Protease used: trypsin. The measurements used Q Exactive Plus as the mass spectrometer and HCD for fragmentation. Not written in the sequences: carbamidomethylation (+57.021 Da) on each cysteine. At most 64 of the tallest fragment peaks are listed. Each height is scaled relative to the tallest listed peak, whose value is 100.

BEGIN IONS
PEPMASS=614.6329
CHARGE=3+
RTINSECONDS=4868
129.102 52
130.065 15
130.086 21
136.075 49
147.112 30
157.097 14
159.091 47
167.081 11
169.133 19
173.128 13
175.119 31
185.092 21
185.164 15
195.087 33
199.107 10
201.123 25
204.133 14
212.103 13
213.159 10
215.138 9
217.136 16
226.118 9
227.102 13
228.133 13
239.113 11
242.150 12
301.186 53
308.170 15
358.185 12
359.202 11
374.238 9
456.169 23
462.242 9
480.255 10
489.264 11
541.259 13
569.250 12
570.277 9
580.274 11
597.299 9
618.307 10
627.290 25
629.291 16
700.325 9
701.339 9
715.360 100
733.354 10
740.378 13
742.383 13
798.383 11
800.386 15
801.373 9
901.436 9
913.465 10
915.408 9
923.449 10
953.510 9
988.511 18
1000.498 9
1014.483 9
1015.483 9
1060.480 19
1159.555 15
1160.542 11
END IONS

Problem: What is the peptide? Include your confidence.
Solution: GHIATM[+15.9949]LNSWPEDNIK (confidence 0.99)

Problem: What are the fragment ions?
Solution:
m/z 129.102: y1-H2O
m/z 130.086: y1-NH3
m/z 147.112: y1
m/z 159.091: immonium W
m/z 195.087: b2
m/z 308.170: b3
m/z 358.185: y6++
m/z 374.238: y3
m/z 456.169: PEDN internal
m/z 462.242: b5-H2O
m/z 480.255: b5
m/z 489.264: y4
m/z 618.307: y5
m/z 627.290: b6
m/z 715.360: y6
m/z 740.378: b7
m/z 901.436: y7